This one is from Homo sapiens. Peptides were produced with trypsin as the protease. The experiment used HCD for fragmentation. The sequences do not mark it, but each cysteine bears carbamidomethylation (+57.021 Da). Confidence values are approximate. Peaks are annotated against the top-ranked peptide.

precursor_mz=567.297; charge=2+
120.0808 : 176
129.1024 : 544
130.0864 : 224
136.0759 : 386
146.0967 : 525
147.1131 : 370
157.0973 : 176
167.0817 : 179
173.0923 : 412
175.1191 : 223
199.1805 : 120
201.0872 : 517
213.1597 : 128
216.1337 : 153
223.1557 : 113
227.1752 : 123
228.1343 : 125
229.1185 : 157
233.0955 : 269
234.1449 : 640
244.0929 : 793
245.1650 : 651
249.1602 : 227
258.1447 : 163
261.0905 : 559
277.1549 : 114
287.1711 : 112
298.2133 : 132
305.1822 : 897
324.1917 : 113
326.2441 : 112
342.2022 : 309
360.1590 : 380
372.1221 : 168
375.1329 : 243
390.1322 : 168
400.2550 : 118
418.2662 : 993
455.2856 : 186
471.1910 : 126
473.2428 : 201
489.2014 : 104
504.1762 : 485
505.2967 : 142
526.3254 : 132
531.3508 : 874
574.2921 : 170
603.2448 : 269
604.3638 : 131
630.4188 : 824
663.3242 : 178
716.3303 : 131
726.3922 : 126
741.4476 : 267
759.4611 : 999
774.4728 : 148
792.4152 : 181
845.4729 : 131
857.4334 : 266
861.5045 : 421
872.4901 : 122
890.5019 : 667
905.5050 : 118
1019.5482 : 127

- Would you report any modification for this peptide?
  Yes. What should be reported: carbamylation on the N-terminus.

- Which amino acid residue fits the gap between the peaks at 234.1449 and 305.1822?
  Observed difference: 71.0373. Matching residue: alanine (A). Residue mass: 71.0371.

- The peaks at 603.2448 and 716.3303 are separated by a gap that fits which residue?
  Taking the difference yields 113.0855, in agreement with leucine or isoleucine (L/I), residue mass 113.0841.

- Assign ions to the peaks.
  129.1024,y1-H2O
130.0864,y1-NH3
147.1131,y1
199.1805,int(LL-CO)
213.1597,int(VL)
216.1337,y2-H2O
227.1752,int(LL)
229.1185,int(EV)
233.0955,int(EM-CO)
234.1449,y2
244.0929,b2
261.0905,int(EM)
287.1711,y3-H2O
298.2133,int(LLA)
305.1822,y3
324.1917,int(EVL-H2O)
326.2441,int(VLL)
342.2022,int(EVL)
360.1590,int(MEV)
372.1221,int(EME-H2O)
375.1329,b3
390.1322,int(EME)
400.2550,y4-H2O
418.2662,y4
455.2856,int(EVLL)
473.2428,int(MEVL)
489.2014,int(EMEV)
504.1762,b4
531.3508,y5
603.2448,b5
630.4188,y6
716.3303,b6
741.4476,y7-H2O
759.4611,y7
872.4901,y8-H2O
890.5019,y8
1019.5482,y9

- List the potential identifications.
  - (+43.01)-AEMEVLLASK (confident, 99%)